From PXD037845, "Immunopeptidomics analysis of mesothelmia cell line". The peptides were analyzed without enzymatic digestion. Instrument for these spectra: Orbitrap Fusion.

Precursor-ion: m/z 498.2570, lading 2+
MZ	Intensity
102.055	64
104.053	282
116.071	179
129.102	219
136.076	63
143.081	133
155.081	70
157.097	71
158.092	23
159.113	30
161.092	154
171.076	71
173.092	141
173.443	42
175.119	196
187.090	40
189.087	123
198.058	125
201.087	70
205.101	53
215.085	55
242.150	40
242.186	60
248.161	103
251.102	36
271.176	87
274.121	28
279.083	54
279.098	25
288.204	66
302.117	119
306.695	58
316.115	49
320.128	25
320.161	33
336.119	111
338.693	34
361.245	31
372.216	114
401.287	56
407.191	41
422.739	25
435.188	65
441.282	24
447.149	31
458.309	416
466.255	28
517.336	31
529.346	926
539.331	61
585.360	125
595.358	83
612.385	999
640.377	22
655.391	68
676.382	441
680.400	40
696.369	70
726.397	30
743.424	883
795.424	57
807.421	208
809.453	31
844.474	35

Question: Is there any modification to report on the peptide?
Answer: Affirmative: oxidation on M4.

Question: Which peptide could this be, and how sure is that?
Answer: STMM[Oxidation]AGLLR, probability 99%

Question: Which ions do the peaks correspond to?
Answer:
- y1, 175.119
- y2, 288.204
- y3, 401.287
- y4, 458.309
- y5, 529.346
- y6, 676.382
- y6++, 338.693
- y7, 807.421
- b2, 189.087
- b3, 320.128
- y1-NH3, 158.092
- y2-NH3, 271.176
- y4-NH3, 441.282
- y6-CH4SO, 612.385
- y6-CH4SO++, 306.695
- y7-CH4SO, 743.424
- y8-CH4SO, 844.474
- b2-H2O, 171.076
- b3-H2O, 302.117
- a2, 161.092
- parent-CH4SO++, 466.255
- int. AGL, 242.150
- int. MM[Oxidation], 279.083
- imm M, 104.053
Further peaks fit a co-eluting peptide: AEDYGVIKT, charge 2, m/z 498.26; its peaks: b2 201.087, y2 248.161, b3 316.115, y3 361.245, y5 517.336, y6 680.400, y7 795.424